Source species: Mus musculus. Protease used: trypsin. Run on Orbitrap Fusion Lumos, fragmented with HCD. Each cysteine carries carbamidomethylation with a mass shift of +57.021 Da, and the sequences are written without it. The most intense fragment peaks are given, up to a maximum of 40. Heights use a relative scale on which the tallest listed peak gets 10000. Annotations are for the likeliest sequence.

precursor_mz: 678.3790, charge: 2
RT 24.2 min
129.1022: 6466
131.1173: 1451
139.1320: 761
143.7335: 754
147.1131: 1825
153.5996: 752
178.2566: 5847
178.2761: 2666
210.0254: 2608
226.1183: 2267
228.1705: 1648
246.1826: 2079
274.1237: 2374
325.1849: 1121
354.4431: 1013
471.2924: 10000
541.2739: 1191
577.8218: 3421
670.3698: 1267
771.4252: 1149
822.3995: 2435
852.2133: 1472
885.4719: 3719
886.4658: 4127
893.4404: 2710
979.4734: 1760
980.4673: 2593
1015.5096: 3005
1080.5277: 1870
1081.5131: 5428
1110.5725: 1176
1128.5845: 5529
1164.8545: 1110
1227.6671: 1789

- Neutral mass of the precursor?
  Take the m/z, subtract 1.00728, multiply what remains by 2, and you get 1354.743 Da.

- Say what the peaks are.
  147.1131 [y1], 246.1826 [y2], 471.2924 [y4], 771.4252 [y7], 886.4658 [y8], 1015.5096 [y9], 1128.5845 [y10], 1227.6671 [y11], 228.1705 [b2], 885.4719 [b8], 1110.5725 [b10], 129.1022 [y1-H2O], 226.1183 [internal PQ], 325.1849 [internal VPQ]

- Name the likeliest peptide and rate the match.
  KVLEDNSVPQVK (confidence 99%)